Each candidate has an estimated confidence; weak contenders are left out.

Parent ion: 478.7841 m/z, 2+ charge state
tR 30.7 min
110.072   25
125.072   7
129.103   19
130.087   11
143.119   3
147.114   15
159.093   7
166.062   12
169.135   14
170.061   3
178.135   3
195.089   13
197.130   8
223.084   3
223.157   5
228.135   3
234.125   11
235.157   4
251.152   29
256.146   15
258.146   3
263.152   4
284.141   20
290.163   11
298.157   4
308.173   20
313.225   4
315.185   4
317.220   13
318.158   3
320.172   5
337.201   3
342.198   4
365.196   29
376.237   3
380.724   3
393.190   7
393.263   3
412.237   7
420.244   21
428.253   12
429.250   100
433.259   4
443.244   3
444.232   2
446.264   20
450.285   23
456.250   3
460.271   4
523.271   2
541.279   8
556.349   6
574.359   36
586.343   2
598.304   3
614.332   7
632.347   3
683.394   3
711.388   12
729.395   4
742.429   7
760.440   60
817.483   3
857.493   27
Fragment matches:
147.11: y1+
317.22: y3+
446.26: y4+
574.36: y5+
760.44: y6+
380.72: y6++
857.49: y7+
429.25: y7++
197.13: b2+
129.10: y1-H2O+
130.09: y1-NH3+
428.25: y4-H2O+
556.35: y5-H2O+
742.43: y6-H2O+
420.24: y7-H2O++
365.20: b3-H2O+
169.14: a2+
256.15: internal PW-CO
258.15: internal KE
284.14: internal PW
315.19: internal WK
412.24: internal PWK
541.28: internal PWKE
598.30: internal PWKEG
711.39: internal PWKEGI
159.09: Imm-W
Sequence: VPWKEGIK [99%]
PTMs: none
Chemical formula: C46H73N11O11
Monoisotopic mass: 955.5491 Da
Explained intensity: 66%
Backbone bonds with an ion: 6 of 7
Source protein: dTDP-D-glucose 4,6-dehydratase (TGDS, O95455)
Organism: Homo sapiens
Neutral mass: 955.554 Da

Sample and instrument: Taxon: Homo sapiens. The digestion used trypsin. Frag. method: HCD.